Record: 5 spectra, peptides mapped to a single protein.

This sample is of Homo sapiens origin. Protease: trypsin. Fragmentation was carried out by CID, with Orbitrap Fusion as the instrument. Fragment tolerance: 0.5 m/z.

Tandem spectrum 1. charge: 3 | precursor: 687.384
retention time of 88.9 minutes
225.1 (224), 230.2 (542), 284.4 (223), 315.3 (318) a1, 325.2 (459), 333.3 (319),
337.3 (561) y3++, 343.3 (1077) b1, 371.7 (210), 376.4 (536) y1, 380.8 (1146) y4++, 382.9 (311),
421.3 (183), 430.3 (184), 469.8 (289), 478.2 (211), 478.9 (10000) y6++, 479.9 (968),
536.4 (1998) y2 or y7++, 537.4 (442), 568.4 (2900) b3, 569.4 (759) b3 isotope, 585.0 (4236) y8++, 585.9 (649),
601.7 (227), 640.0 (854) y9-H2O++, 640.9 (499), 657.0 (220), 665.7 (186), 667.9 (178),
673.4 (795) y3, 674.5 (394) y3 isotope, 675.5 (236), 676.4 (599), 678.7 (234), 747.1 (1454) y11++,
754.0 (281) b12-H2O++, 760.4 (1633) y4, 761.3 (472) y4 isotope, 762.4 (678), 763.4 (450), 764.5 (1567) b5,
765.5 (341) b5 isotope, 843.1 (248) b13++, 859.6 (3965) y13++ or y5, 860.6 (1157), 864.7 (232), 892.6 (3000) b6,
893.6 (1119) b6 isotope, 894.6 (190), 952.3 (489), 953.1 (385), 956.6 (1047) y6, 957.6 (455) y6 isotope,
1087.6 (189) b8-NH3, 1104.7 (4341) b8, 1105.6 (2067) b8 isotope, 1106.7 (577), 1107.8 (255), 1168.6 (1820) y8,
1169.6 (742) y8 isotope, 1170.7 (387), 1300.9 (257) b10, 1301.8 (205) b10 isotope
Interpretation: (+229.16)-LPQPVQPDPVSHC(+57.02)K(+229.16)
Posterior probability: 99%

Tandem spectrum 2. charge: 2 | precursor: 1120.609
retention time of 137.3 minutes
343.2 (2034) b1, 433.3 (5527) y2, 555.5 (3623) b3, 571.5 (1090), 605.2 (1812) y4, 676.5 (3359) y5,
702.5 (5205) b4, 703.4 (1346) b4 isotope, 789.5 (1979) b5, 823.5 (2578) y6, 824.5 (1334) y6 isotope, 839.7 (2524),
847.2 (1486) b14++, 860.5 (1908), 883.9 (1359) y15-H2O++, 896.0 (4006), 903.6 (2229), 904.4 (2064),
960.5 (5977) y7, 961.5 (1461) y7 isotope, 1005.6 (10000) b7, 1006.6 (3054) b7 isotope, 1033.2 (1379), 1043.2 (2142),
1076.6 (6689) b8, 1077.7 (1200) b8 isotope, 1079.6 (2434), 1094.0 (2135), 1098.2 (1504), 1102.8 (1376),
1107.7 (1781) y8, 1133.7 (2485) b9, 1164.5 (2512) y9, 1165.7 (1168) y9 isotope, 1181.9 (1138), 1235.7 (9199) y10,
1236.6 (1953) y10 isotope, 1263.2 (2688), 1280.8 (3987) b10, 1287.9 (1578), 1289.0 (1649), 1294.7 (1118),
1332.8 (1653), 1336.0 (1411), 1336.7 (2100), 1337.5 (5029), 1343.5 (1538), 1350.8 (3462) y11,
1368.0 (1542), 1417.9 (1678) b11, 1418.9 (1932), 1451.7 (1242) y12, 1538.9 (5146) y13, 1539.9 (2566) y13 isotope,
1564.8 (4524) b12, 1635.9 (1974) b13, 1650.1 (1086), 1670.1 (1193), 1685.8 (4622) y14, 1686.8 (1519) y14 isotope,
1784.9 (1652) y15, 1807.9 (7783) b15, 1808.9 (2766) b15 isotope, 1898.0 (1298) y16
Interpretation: (+229.16)-LLVFSTDAGFHFAGDGK(+229.16)
Posterior probability: 99%

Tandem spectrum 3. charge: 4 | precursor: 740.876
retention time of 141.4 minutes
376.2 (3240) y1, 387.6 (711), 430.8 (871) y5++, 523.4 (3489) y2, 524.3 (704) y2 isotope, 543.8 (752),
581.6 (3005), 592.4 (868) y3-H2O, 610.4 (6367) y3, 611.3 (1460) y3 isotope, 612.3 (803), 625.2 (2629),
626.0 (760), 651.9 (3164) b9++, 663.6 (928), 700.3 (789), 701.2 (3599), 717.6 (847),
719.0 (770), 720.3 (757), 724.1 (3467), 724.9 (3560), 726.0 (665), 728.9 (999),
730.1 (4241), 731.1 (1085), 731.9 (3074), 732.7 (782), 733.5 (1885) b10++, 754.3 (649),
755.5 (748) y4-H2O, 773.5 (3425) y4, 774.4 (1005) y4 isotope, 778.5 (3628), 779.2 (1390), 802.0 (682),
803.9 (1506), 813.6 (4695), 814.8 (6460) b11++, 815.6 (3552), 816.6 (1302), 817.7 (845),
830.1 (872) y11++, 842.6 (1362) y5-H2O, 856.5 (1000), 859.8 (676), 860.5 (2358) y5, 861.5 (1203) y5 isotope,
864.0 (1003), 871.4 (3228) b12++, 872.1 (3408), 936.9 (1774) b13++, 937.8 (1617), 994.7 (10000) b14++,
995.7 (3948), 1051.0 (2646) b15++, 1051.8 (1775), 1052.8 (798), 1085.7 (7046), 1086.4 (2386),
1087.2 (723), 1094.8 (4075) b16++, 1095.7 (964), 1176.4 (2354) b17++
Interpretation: (+229.16)-RAEDYPIDLYYLMDLSYSM(+15.99)K(+229.16)
Posterior probability: 99%

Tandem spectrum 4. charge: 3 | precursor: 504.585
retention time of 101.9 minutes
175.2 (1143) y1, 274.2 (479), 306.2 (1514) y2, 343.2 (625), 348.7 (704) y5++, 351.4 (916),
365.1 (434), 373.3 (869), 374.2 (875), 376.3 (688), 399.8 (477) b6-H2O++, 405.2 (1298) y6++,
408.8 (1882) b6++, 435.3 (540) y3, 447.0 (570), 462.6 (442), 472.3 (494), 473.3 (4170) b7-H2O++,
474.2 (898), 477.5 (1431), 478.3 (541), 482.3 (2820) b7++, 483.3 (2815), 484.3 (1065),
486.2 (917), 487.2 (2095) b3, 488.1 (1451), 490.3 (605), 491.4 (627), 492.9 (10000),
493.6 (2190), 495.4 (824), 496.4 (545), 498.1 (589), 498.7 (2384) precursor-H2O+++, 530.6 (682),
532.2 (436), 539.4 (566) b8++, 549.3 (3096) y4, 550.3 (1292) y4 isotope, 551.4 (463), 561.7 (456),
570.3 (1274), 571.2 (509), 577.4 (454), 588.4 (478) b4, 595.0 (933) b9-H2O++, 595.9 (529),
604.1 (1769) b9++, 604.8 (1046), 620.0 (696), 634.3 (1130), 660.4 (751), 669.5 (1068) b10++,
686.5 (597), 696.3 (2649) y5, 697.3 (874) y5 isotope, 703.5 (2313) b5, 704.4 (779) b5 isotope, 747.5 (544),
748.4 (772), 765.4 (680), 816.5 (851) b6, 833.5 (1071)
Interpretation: (+229.16)-SLGTDLM(+15.99)NEMR
Posterior probability: 99%

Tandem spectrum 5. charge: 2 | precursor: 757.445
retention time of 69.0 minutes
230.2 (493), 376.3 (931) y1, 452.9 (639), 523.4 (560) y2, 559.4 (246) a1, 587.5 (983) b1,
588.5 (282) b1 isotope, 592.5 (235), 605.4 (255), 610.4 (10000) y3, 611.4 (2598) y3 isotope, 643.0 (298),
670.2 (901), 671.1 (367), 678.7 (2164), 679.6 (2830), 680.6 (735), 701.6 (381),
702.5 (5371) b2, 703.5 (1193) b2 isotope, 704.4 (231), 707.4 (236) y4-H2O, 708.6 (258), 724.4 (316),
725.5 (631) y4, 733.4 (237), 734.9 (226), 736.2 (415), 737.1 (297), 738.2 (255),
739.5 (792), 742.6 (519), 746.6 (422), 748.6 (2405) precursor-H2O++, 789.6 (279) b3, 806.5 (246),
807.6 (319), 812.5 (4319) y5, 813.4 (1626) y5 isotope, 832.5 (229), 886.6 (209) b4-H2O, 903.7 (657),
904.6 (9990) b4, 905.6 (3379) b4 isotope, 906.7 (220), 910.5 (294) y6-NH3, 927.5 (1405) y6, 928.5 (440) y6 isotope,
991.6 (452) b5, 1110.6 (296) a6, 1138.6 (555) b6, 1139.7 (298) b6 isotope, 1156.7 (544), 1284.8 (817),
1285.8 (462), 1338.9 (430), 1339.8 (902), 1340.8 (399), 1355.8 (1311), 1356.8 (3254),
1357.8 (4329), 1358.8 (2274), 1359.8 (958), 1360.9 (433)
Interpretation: (+229.16)-K(+229.16)DSDSFK(+229.16)
Posterior probability: 99%

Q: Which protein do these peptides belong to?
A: Integrin beta-1 (ITGB1, P05556).

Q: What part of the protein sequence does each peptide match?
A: RAEDYPIDLYYLMDLSYSMK (137-156), SLGTDLMNEMR (164-174), LLVFSTDAGFHFAGDGK (273-289), KDSDSFK (438-444), LPQPVQPDPVSHCK (679-692).

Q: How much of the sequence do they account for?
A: 9% (69 of 798 residues).